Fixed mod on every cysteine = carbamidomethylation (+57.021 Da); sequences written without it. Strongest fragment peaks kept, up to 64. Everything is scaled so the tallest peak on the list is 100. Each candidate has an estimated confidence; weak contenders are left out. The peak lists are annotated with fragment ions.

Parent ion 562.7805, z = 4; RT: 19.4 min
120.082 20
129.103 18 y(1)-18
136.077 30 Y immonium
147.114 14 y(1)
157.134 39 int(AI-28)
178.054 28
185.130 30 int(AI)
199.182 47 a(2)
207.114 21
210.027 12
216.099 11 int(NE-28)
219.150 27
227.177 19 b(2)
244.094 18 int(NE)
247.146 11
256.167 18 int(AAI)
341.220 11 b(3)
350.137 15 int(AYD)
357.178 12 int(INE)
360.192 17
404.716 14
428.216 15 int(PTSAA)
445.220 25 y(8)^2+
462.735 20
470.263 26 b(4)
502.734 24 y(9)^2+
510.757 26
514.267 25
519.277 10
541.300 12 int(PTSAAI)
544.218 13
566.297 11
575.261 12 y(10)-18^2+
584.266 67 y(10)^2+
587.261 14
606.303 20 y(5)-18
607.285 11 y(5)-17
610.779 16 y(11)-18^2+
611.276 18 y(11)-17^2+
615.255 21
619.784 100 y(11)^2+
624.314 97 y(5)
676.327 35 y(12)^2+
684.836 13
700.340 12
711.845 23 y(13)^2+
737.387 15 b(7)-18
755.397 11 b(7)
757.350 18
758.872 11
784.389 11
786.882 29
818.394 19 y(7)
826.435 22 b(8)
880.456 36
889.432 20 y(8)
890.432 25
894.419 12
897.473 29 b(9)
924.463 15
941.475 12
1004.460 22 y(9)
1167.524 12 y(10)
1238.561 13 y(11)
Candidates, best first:
- IINEPTSAAIAYDAGHPENHK (0.99)
Chemical formula: C98H150N28O33
Error: +0.4 ppm
Cleavages seen: 13 of 20
Stretches of unproven order: P5-S7, G15-H16, P17-H20

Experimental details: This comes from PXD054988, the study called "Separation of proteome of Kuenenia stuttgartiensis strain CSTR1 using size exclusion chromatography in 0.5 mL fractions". The sample was sourced from Candidatus Kuenenia stuttgartensis. Recorded for this sample: run type: fraction series; strain: CSTR1; material: cell extract; extract: size exclusion fraction F17 (0.5 mL); fraction: F17. The proteins underwent trypsin digestion. Instrument used: Orbitrap Fusion. Fragmentation used: HCD.